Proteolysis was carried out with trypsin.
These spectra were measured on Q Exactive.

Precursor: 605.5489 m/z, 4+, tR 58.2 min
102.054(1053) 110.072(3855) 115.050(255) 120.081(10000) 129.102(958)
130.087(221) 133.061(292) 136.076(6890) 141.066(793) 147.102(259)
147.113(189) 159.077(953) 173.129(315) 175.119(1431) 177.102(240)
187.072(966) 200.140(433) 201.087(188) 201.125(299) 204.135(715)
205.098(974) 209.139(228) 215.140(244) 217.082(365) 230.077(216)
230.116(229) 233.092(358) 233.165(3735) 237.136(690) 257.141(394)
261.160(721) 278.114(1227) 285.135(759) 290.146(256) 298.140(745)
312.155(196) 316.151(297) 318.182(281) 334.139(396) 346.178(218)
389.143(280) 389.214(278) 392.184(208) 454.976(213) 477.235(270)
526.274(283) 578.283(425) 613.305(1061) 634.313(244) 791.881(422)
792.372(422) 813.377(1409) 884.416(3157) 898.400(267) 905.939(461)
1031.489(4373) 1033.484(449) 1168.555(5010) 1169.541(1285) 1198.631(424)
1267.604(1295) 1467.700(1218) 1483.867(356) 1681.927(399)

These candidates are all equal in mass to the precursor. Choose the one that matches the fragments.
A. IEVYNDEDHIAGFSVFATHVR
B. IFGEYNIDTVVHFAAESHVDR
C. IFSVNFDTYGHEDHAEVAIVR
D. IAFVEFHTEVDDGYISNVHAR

Option B: IFGEYNIDTVVHFAAESHVDR. Compare the matched b and y ions: 1 for A, 14 for B, 2 for C and 1 for D.

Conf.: very high
Fragment annotation: 102.054 -> immonium E; 110.072 -> immonium H; 120.081 -> immonium F; 136.076 -> immonium Y; 159.077 -> internal GE-CO; 173.129 -> internal TV-CO; 175.119 -> y(1); 177.102 -> internal FG-CO; 187.072 -> internal GE; 201.087 -> internal AE; 201.125 -> internal TV; 205.098 -> internal FG; 209.139 -> internal VH-CO; 217.082 -> internal DT; 233.165 -> a(2); 237.136 -> internal VH; 257.141 -> internal HF-CO; 261.160 -> b(2); 278.114 -> internal YN; 285.135 -> internal HF; 290.146 -> y(2); 298.140 -> internal DTV-H2O; 316.151 -> internal DTV; 318.182 -> b(3); 334.139 -> internal FGE; 389.214 -> y(3); 526.274 -> y(4); 613.305 -> y(5); 634.313 -> y(11) 2+; 791.881 -> y(14) 2+; 813.377 -> y(7); 884.416 -> y(8); 1031.489 -> y(9); 1168.555 -> y(10); 1267.604 -> y(11)